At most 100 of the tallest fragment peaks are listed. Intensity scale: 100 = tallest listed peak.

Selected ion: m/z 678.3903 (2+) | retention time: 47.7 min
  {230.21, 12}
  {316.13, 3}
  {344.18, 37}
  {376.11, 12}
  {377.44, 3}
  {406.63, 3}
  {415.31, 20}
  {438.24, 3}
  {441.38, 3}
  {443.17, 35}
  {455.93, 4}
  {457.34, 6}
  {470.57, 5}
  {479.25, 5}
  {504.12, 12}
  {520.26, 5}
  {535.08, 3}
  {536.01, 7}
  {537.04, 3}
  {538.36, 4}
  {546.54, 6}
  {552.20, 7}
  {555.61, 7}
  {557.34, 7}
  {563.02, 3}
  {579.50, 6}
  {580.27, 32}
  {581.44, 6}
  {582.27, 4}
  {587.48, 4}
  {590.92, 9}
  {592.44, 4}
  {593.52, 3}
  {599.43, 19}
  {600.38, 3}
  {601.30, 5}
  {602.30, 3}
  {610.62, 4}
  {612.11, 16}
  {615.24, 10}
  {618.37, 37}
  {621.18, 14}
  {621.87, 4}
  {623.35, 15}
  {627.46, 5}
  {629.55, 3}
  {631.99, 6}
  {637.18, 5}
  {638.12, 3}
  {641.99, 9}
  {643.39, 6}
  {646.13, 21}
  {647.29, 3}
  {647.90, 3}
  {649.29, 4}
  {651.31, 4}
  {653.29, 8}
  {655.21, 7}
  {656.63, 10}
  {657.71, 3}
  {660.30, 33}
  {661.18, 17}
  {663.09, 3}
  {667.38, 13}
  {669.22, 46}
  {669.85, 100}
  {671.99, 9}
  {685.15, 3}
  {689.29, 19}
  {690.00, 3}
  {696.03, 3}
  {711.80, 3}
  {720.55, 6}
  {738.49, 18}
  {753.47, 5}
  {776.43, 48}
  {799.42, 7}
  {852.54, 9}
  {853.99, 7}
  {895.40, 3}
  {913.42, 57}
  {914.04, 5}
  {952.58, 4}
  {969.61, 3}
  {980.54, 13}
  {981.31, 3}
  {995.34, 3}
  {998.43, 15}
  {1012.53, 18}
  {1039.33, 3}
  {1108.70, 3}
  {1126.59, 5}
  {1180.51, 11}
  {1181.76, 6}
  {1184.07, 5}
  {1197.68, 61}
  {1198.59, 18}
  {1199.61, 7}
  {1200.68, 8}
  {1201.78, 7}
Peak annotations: 376.11 y1 +K[+229.1629] | 618.37 y3 +NQ | 689.29 y4 +A | 776.43 y5 +S | 913.42 y6 +H | 1012.53 y7 +V | 344.18 b1 +[+229.1629]-N | 443.17 b2 +V | 580.27 b3 +H | 667.38 b4 +S | 738.49 b5 +A | 852.54 b6 +N | 980.54 b7 +Q | 601.30 y3-NH3 | 895.40 y6-H2O | 649.29 b4-H2O | 316.13 a1 | 415.31 a2 | 669.85 precursor-H2O^2+ | 581.44 b3 M+1
Proposed peptides:
#1 [+229.1629]-NVHSANQK[+229.1629]	99%
Elemental formula: C52[13C]8H100N16[15N]2O17 | Calculated monoisotopic mass: 1354.7723 Da | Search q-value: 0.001 | Protein's organism: Rattus norvegicus | Precursor neutral mass: 1354.766 Da

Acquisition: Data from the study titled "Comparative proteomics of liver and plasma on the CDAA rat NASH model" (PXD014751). Material from Rattus norvegicus was analysed. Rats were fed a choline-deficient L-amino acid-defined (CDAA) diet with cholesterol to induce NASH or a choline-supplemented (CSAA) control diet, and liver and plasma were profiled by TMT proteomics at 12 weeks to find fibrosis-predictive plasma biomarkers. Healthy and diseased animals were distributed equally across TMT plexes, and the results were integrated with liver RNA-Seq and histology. Recorded for this sample: strain: Han Wistar (RjHan:WI); time: 12 weeks on diet; diet: CDAA and CSAA animals mixed in one TMT plex. Proteolytic enzyme: trypsin. MS instrument: Orbitrap Fusion Lumos | fragmentation: CID. Expect fragment mass errors of up to 0.5 m/z.